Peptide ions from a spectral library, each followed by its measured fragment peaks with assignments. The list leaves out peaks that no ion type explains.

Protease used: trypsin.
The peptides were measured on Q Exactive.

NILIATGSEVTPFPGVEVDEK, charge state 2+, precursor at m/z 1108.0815
199.181 <74> [internal-IL-CO],
200.139 <432> [a2],
227.175 <69> [internal-IL],
228.134 <812> [b2],
254.150 <77> [internal-PGV],
258.145 <57> [y2-H2O],
341.218 <1000> [b3],
383.193 <58> [internal-PGVE],
391.182 <89> [y3],
454.302 <160> [b4],
482.260 <45> [internal-PGVEV],
525.339 <73> [b5],
619.293 <171> [y5],
626.386 <57> [b6],
872.437 <868> [y8],
1019.503 <63> [y9],
1116.558 <751> [y10],
1217.605 <323> [y11],
1445.713 <61> [y13],
1532.743 <51> [y14],
1589.762 <95> [y15],
1590.767 <142> [y15 isotope],
1690.815 <80> [y16],
1761.851 <85> [y17]
Match probability: 99%

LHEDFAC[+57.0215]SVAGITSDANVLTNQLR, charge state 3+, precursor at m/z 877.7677
186.088 <43> [internal-AN],
215.140 <68> [internal-IT],
251.151 <221> [b2],
272.160 <52> [internal-GIT],
288.203 <148> [y2],
304.114 <144> [internal-TSD],
343.197 <43> [internal-AGIT],
380.193 <98> [b3],
416.262 <97> [y3],
495.220 <51> [b4],
513.277 <35> [y4-NH3],
530.305 <258> [y4],
631.353 <542> [y5],
642.289 <47> [b5],
713.325 <174> [b6],
744.438 <1000> [y6],
843.505 <231> [y7],
873.359 <161> [b7],
942.377 <133> [b8-H2O],
957.549 <368> [y8],
960.387 <148> [b8],
1028.587 <221> [y9],
1041.445 <118> [b9-H2O],
1059.458 <167> [b9],
1130.494 <154> [b10],
1143.615 <178> [y10],
1187.516 <454> [b11],
1213.621 <32> [y11-NH3],
1230.644 <273> [y11],
1300.600 <156> [b12],
1314.665 <53> [y12-NH3],
1331.693 <426> [y12],
1501.791 <93> [y14],
1572.829 <35> [y15]
Match probability: 99%